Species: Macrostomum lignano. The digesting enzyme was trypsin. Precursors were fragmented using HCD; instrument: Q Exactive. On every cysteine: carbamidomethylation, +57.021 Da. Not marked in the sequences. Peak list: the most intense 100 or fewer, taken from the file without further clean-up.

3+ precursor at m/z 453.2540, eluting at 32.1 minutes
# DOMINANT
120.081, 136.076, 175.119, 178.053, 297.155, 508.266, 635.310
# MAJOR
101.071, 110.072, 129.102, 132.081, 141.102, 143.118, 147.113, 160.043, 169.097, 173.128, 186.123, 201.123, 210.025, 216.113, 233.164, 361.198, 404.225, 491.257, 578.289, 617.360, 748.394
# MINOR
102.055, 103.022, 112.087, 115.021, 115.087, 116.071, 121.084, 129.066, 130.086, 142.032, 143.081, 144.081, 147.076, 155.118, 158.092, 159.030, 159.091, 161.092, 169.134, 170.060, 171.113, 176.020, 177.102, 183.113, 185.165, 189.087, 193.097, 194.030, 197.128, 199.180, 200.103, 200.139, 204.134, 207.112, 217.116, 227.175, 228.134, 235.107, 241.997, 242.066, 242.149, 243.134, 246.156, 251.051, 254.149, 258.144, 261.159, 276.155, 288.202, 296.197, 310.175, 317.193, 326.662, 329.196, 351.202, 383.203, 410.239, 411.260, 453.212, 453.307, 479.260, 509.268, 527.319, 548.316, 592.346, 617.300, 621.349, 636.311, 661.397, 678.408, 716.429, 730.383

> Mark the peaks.
175.119: y1
246.156: y2
317.193: y3
404.225: y4
491.257: y5
578.289: y6
635.310: y7
748.394: y8
201.123: b2
411.260: b4
158.092: y1-NH3
617.300: y7-H2O
730.383: y8-H2O
183.113: b2-H2O
296.197: b3-H2O
592.346: b6-H2O
173.128: a2
258.144: LGS internal
297.155: PAQ internal
410.239: IPAQ internal
101.071: Imm-Q
112.087: Imm-R-NH3
636.311: y7 13C

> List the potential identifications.
1) ISIPAQLGSSSAAR, probability 99%

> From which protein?
VWFD domain-containing protein (BOX15_Mlig008746g5, A0A267G4B8), residues 1999 to 2012 (not unique: other genes encoding it, 2).

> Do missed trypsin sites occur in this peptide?
Missed sites: 0.